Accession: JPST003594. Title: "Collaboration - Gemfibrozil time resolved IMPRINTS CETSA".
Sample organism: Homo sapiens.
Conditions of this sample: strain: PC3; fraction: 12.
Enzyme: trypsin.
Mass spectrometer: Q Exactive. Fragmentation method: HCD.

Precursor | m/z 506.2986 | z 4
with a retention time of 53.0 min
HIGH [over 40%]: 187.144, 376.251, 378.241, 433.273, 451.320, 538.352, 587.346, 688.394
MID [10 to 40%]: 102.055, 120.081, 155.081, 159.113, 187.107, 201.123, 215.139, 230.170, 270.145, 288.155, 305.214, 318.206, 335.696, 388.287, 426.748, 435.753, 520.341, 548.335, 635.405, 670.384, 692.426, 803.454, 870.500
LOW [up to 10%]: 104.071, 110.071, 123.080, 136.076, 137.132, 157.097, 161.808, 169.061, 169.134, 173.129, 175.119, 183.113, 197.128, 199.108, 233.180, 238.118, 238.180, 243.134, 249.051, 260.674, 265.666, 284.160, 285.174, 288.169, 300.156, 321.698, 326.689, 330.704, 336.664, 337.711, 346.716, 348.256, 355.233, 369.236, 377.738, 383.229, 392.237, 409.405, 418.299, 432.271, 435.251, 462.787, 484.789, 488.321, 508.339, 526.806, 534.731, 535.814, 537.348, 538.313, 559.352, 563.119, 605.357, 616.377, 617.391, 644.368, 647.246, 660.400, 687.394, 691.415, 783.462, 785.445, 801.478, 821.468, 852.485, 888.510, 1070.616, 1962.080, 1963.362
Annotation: b2 at 433.273, y2 at 538.352, y1 at 451.320, internal TL-CO at 187.144, b5 at 688.394, b4 at 587.346, b1 at 376.251, y4 at 692.426, b5-H2O at 670.384, y3 at 635.405, internal SVT-H2O at 270.145, internal SV-CO at 159.113, y3++ at 318.206, b7-H2O at 870.500, imm. E at 102.055, internal GP at 155.081, internal TL at 215.139, internal SVT at 288.155, intact tag at 305.214, y2-H2O at 520.341, internal SV at 187.107, internal LS at 201.123, y5-H2O at 803.454, internal LS-H2O at 183.113, y5 at 821.468, b7 at 888.510, y2-H2O++ at 260.674, a5 at 660.400, a1 at 348.256, b6 at 801.478, internal LS-CO at 173.129, b6-H2O at 783.462, internal IE at 243.134, a4 at 559.352, y3-H2O at 617.391, y4++ at 346.716, b9-H2O at 1070.616, y4-H2O++ at 337.711, internal TL-H2O at 197.128, internal IEG at 300.156
Peptide candidates:
1. (tmtpro)-AGPGTLSVTIEGPSK(tmtpro), probability 99%
Modifications: a TMTpro tag on the N-terminus and a TMTpro tag on K15
Mass error: -0.1 ppm
Cleavages seen: 11 of 14
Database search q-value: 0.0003
Organism: Homo sapiens